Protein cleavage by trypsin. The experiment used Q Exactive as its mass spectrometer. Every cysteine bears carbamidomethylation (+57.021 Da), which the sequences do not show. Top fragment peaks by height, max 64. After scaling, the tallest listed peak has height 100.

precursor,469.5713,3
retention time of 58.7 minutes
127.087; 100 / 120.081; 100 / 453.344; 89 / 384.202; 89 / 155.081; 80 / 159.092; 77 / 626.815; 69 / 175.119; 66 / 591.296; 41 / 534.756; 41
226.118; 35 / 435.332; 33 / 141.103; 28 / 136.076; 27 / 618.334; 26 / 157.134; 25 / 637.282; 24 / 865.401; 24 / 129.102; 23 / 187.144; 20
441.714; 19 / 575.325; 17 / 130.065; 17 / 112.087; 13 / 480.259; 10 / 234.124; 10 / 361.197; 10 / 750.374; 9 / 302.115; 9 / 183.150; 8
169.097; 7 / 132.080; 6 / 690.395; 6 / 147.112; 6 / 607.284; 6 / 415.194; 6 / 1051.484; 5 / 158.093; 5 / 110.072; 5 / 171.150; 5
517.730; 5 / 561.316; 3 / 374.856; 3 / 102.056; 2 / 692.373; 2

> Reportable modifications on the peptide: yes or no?
No, there is none to report.

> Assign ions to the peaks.
175.119 y1 +R, 384.202 y5++, 441.714 y6++ +D, 534.756 y7++ +W, 591.296 y8++ +L, 626.815 y9++ +A, 155.081 b2 +GP, 226.118 b3 +A, 158.093 y1-NH3, 637.282 y4-NH3, 750.374 y5-NH3, 865.401 y6-NH3, 1051.484 y7-NH3, 127.087 a2, 141.103 int PA-CO, 169.097 int PA, 302.115 int WD, 415.194 int LWD, 112.087 imm. R-NH3, 136.076 imm. Y, 159.092 imm. W

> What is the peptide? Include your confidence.
GPALWDIYCRR
Assignment confidence: 99%

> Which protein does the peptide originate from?
Beta-glucosidase 21 (BGLU21, Q9C525), residues 66 to 76 (other genes whose proteins hold it: 4).

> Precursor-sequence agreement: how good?
The mass error is -0.3 ppm, as the calculated m/z is 469.5714.

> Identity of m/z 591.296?
That's y8++ at m/z 591.296, in other words the last 8 residues (LWDIYCRR), charge 2+.

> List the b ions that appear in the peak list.
b2 and b3.